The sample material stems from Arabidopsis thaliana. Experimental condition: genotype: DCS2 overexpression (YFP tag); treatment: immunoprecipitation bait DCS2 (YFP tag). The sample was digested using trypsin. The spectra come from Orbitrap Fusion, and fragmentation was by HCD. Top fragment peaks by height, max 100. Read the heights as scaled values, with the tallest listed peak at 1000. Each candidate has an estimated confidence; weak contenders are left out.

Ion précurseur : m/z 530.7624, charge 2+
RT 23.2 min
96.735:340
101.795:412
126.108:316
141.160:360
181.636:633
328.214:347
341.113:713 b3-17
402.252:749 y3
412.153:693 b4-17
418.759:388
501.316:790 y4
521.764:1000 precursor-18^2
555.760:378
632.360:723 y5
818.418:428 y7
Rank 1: QNDAMVVQR
Match confidence: confident
Formula: C42H73N15O15S; Bond coverage: 4 of 8; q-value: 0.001; Observed mass: 1059.510 Da